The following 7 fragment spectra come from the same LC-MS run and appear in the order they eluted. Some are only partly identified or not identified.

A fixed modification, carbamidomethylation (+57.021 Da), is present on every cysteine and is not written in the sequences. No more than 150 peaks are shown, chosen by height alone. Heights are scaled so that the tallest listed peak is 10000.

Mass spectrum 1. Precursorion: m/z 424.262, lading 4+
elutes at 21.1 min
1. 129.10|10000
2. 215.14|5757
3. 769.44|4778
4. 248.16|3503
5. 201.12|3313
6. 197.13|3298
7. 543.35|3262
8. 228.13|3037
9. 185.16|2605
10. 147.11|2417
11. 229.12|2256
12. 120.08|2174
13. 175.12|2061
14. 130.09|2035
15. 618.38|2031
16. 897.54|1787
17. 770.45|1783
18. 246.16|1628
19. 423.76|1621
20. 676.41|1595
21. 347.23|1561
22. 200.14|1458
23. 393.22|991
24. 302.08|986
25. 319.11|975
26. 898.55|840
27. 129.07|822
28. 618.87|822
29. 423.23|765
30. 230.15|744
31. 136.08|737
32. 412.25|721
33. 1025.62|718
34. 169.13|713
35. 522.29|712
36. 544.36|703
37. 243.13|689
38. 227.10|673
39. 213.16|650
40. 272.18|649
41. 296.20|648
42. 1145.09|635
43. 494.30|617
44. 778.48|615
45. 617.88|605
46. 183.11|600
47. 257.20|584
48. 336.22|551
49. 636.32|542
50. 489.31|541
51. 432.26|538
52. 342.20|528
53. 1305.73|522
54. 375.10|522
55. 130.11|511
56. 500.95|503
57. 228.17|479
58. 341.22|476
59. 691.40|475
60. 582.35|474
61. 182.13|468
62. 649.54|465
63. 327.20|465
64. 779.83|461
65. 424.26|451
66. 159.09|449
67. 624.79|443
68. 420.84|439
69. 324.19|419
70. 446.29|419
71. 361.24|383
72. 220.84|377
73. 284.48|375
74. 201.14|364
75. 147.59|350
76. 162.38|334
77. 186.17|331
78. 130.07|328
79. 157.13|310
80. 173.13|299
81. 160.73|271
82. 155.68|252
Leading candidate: VEIVQVKKPEPVVTK via the M+1 peak
Assignment confidence: confident
Other contenders: none close
Modifications: none
Molecular formula: C78H137N19O22
Measured neutral mass: 1693.019 Da (M+1 peak)
Annotation: 129.10 y1-H2O; 215.14 y4-NH3++; 769.44 y7; 248.16 y2; 201.12 a2; 197.13 int. PV; 543.35 y5; 228.13 int. VQ; 185.16 int. IV-CO; 147.11 y1; 229.12 b2; 130.09 y1-NH3; 618.38 y11-NH3++; 897.54 y8; 770.45 y7 isotope; 676.41 y12++; 347.23 y3; 200.14 int. VQ-CO; 898.55 y8 isotope; 618.87 y11-NH3++ isotope; 230.15 y2-H2O; 1025.62 y9; 169.13 int. PV-CO; 522.29 int. PEPVV; 243.13 int. EI; 227.10 int. PE; 213.16 int. IV; 272.18 y5++; 296.20 int. PVV; 778.48 b7-H2O; 617.88 y11-H2O++; 257.20 int. KK; 342.20 b3; 130.11 y1-H2O isotope; 228.17 int. VK; 341.22 b9+++; 327.20 int. VQV; 324.19 b3-H2O; 446.29 y4; 186.17 int. IV-CO isotope

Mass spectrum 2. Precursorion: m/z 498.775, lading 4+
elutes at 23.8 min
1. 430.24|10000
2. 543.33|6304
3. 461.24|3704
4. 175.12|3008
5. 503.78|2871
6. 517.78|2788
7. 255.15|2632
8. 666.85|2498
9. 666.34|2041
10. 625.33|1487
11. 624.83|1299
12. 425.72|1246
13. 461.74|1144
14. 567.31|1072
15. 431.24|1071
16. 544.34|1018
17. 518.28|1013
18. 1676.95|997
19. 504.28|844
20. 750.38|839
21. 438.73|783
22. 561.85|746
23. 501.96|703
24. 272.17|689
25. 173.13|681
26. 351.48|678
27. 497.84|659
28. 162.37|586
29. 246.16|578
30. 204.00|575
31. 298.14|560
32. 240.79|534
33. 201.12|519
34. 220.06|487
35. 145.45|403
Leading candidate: NAGKRADHAIVDTVLSAPR via the M+1 peak
Assignment confidence: confident
Other contenders: none close
Modifications: none
Molecular formula: C84H143N29O27
Measured neutral mass: 1991.071 Da (M+1 peak)
Annotation: 430.24 y4; 543.33 y5; 461.24 b9++; 175.12 y1; 517.78 b10++; 255.15 y2-NH3; 666.34 b13-H2O++; 625.33 b12++ isotope; 624.83 b12++; 425.72 b8++; 461.74 b9++ isotope; 567.31 b11++; 431.24 y4 isotope; 518.28 b10++ isotope; 272.17 y2; 173.13 int. TV-CO; 201.12 int. TV

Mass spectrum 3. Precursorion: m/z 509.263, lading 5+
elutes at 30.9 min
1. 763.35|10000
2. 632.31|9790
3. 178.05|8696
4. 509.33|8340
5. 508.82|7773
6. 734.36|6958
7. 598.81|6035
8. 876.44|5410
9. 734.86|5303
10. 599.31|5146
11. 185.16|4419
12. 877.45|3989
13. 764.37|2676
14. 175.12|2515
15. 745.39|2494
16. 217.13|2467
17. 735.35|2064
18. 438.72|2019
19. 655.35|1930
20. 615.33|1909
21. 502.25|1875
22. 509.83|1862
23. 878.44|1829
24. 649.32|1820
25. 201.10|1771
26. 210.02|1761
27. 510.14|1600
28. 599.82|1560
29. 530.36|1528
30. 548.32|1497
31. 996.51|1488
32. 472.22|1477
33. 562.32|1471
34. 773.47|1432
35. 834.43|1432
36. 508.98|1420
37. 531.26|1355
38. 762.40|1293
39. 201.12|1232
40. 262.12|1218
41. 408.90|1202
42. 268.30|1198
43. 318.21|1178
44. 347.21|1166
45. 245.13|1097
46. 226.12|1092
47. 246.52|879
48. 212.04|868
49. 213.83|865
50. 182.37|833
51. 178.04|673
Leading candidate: VIMRVDFNVPMKDHNITNNQR via the M+1 peak
Assignment confidence: probable
Other contenders: none close
Modifications: none
Molecular formula: C108H177N35O32S2
Measured neutral mass: 2541.279 Da (M+1 peak)
Annotation: 632.31 y5; 734.36 y12++; 734.86 y12++ isotope; 185.16 a2; 175.12 y1; 745.39 y6; 735.35 y12++ 2nd isotope; 502.25 int. MRVD; 996.51 y8; 531.26 y4

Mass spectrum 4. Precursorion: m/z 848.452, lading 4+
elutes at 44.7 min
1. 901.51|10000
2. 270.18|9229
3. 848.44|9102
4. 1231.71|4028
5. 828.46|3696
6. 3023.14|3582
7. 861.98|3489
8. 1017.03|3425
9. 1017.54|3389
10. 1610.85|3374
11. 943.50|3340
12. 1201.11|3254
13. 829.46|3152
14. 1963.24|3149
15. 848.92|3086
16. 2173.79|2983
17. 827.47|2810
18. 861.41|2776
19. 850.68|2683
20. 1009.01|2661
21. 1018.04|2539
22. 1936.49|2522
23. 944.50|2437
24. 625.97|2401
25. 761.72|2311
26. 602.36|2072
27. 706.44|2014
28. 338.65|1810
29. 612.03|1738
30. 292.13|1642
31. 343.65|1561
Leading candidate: VAVVQYSKDPAAQFYLNTYTTKGEILNTVR via the M+1 peak
Assignment confidence: possible
Other contenders: none close
Measured neutral mass: 3389.779 Da (M+1 peak)
Annotation: 901.51 y8; 270.18 b3; 1231.71 y11; 861.98 y15++; 1017.03 y17++; 1017.54 y17++ isotope; 943.50 y16++; 827.47 y7-NH3; 1018.04 y17++ 2nd isotope; 602.36 y5; 292.13 int. QY

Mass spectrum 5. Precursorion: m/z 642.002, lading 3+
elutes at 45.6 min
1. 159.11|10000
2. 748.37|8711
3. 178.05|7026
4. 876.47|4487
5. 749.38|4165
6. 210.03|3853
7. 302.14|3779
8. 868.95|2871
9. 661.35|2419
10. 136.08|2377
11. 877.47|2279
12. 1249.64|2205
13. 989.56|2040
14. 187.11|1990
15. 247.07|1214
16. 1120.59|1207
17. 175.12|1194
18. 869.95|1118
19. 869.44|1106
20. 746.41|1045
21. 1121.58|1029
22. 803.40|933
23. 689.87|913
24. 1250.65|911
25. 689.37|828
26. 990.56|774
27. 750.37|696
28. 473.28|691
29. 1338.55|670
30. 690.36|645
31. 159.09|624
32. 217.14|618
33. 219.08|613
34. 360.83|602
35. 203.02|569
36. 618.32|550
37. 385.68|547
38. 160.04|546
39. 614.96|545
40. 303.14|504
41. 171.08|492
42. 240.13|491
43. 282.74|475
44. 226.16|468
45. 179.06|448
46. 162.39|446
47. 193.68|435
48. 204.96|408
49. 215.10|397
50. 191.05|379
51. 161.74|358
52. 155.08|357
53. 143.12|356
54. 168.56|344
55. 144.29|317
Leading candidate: SVDMLKEMIKSGMNIAR via the M+1 peak
Assignment confidence: confident
Other contenders: none close
Modifications: none
Molecular formula: C80H143N23O25S3
Measured neutral mass: 1922.984 Da (M+1 peak)
Annotation: 159.11 a2; 748.37 y7; 876.47 y8; 749.38 y7 isotope; 302.14 b3; 868.95 y15++; 661.35 y6; 877.47 y8 isotope; 1249.64 y11; 989.56 y9; 187.11 b2; 247.07 int. DM; 1120.59 y10; 175.12 y1; 869.95 y15++ 2nd isotope; 869.44 y15++ isotope; 803.40 b7; 689.87 y12++ isotope; 1250.65 y11 isotope; 689.37 y12++; 990.56 y9 isotope; 750.37 y7 2nd isotope; 473.28 y4; 219.08 int. DM-CO; 303.14 b3 isotope; 215.10 int. VD

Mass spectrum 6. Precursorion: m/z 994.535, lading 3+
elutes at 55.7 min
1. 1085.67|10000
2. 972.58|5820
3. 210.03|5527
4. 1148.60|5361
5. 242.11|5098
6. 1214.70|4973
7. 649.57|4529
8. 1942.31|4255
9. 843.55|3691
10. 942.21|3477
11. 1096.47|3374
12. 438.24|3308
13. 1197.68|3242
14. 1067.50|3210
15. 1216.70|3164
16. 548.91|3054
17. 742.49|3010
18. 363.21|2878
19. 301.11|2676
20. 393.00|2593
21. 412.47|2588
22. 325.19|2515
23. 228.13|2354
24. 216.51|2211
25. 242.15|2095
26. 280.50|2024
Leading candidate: GTTITLVMKEEATDYLELETIKNLVR via the M+1 peak
Assignment confidence: possible
Other contenders: none close
Measured neutral mass: 2980.583 Da (M+1 peak)
Annotation: 1085.67 y9; 972.58 y8; 242.11 b3-H2O; 1214.70 y10; 843.55 y7; 1197.68 y10-NH3; 742.49 y6

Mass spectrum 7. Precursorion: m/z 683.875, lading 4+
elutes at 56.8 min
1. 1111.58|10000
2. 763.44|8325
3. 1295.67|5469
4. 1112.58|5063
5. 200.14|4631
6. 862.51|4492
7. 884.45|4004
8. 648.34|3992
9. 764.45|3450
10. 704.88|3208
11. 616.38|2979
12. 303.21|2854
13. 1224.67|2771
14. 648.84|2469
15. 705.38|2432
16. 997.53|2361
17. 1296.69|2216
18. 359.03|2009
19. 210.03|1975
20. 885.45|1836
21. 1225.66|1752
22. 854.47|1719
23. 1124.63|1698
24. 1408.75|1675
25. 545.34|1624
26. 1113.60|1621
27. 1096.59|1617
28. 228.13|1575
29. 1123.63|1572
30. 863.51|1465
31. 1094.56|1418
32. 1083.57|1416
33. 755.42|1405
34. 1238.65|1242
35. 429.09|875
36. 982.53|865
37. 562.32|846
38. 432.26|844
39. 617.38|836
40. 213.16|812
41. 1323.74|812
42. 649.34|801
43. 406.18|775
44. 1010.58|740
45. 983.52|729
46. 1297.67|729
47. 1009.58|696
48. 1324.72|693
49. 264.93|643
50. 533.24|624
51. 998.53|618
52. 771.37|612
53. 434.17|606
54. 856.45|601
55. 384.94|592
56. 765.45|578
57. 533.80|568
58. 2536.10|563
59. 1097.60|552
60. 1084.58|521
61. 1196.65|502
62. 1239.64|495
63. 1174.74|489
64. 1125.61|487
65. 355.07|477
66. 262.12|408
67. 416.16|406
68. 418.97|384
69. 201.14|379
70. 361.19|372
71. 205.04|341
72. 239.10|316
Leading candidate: NILERLDAGEIVIGDGGFVFALEKR via the M+1 peak
Assignment confidence: confident
Other contenders: none close
Modifications: none
Molecular formula: C123H199N33O37
Measured neutral mass: 2731.471 Da (M+1 peak)
Annotation: 1111.58 b10; 763.44 y6; 1295.67 y12; 1112.58 b10 isotope; 200.14 a2; 862.51 y7; 648.34 y12++; 764.45 y6 isotope; 704.88 y13++; 616.38 y5; 303.21 y2; 1224.67 b11; 648.84 y12++ isotope; 705.38 y13++ isotope; 1225.66 b11 isotope; 854.47 b7; 1124.63 y10 isotope; 1408.75 y13; 545.34 y4; 228.13 b2; 1123.63 y10; 863.51 y7 isotope; 1094.56 b10-NH3; 1083.57 a10; 1238.65 y11; 982.53 b9; 562.32 y10++; 432.26 y3; 617.38 y5 isotope; 213.16 int. IV; 1323.74 b12; 649.34 y12++ 2nd isotope; 1010.58 y8 isotope; 1009.58 y8; 765.45 y6 2nd isotope; 533.80 y9++; 1084.58 a10 isotope; 1239.64 y11 isotope; 262.12 int. GGF; 201.14 a2 isotope; 361.19 int. GGFV

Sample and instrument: Sample species: Salmo salar. Skin mucus soluble protein (20 µg in PBS, pH 8 with ammonium bicarbonate) digested with trypsin overnight; nanoLC (Ultimate 3000) coupled to Q Exactive LC-MS/MS; MaxQuant label-free (MaxLFQ) quantification against salmon proteome. Protease for the digest: trypsin. The instrument in this experiment was Q Exactive; ions were fragmented by HCD.